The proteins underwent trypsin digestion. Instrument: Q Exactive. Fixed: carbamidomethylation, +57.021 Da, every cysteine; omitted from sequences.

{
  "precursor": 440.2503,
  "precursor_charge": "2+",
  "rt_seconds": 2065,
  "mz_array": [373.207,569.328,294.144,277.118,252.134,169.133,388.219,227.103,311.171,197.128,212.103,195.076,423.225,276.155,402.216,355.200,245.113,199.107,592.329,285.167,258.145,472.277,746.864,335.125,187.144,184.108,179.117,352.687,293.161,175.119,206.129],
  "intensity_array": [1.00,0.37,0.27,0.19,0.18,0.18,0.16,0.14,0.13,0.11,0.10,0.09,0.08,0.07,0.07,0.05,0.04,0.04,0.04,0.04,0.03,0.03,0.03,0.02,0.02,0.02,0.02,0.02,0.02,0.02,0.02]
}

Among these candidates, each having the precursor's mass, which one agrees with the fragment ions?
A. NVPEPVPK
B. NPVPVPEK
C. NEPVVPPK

B, sequence NPVPVPEK. The counts of b and y ions that match are 3 for A, 7 for B and 0 for C.

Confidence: 0.99
Labelled peaks: 169.133: int PV-28, 184.108: a2, 195.076: b2-17, 197.128: int PV, 199.107: int PE-28, 212.103: b2, 227.103: int PE, 258.145: y2-18, 276.155: y2, 285.167: y5^2, 293.161: b3-18, 294.144: b3-17, 311.171: b3, 355.200: y3-18, 373.207: y3, 423.225: int PVPE, 472.277: y4, 569.328: y5